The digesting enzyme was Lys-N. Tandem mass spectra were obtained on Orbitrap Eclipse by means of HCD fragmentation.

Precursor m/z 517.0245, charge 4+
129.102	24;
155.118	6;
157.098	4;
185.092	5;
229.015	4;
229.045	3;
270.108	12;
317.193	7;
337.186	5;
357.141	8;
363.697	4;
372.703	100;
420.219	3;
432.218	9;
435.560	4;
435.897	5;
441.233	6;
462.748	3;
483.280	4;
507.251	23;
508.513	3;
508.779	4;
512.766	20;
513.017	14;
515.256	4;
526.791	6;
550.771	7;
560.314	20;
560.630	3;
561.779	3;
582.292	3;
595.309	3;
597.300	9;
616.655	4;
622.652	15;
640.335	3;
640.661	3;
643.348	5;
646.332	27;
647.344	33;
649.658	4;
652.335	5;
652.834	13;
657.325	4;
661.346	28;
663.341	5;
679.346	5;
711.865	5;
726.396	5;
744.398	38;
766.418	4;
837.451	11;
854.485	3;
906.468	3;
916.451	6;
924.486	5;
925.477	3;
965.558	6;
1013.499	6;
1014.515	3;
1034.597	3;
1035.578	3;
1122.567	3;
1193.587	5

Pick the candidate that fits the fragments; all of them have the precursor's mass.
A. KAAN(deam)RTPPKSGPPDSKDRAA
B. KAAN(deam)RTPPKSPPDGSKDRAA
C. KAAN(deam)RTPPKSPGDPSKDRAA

C, sequence KAAN(deam)RTPPKSPGDPSKDRAA. The matched b and y ions number 17 for A, 18 for B and 22 for C.

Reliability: 90%
Matched peaks: {"185.09": "b4-NH3++", "270.11": "PGD internal", "317.19": "y3", "357.14": "SPGD internal", "363.70": "y7-H2O++", "372.70": "y7++", "432.22": "y4", "441.23": "b13+++", "483.28": "b9++", "507.25": "y10++", "512.77": "parent-NH3++++", "513.02": "parent-NH3++++ M+1", "526.79": "b10++", "550.77": "y11++", "560.31": "y5", "560.63": "y16+++", "622.65": "y18+++", "643.35": "b6", "646.33": "y19+++", "647.34": "y6", "652.34": "b13-H2O++", "652.83": "b13-NH3++", "661.35": "b13++", "663.34": "y13++", "711.87": "y14++", "726.40": "y7-H2O", "744.40": "y7", "837.45": "b8", "916.45": "y9", "965.56": "b9", "1013.50": "y10"}